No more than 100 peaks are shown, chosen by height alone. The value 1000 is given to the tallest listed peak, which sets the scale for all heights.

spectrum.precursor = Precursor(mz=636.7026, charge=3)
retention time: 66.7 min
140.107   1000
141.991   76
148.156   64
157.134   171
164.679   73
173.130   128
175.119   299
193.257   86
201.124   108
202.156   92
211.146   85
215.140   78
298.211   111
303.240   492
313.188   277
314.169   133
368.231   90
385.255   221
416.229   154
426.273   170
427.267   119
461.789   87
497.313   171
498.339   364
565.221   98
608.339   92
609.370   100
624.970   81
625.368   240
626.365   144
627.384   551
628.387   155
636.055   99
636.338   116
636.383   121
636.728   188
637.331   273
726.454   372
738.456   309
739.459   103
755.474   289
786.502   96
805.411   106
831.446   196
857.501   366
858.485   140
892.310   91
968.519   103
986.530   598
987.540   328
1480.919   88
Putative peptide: K[+56.0262]QLAQIK[+56.0262]EMVELPLR
Chance of being right: 75%
Runners-up: [+56.0262]-KQLAQIK[+56.0262]EMVELPLR [10%]
The site of the modification is ambiguous.
Protein: Transitional endoplasmic reticulum ATPase (VCP, P55072)
Precursor neutral mass: 1907.086 Da
Peak annotations (best match): 157.134 -> a1 | 175.119 -> y1 | 211.146 -> internal-LP | 298.211 -> internal-IK[+56.0262] | 313.188 -> b2 | 368.231 -> y3-NH3 | 385.255 -> y3 | 426.273 -> b3 | 461.789 -> b7^2+ | 497.313 -> b4 | 498.339 -> y4 | 608.339 -> b5-NH3 | 609.370 -> y5-H2O | 625.368 -> b5 | 627.384 -> y5 | 628.387 -> y5 isotope | 726.454 -> y6 | 738.456 -> b6 | 739.459 -> b6 isotope | 857.501 -> y7 | 858.485 -> b14-H2O^2+ | 968.519 -> y8-H2O | 986.530 -> y8 | 987.540 -> y8 isotope

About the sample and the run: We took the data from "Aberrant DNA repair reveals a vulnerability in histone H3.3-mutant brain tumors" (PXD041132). Taxon: Homo sapiens. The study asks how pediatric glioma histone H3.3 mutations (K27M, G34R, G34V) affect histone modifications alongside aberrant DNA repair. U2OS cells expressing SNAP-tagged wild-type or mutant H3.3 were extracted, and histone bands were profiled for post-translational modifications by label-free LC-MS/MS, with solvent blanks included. Recorded for this sample: strain: U2OS; material: cells (histone gel bands from total extract). Proteolytic enzyme: trypsin. Instrument used: Q Exactive HF. Fragmentation used: HCD.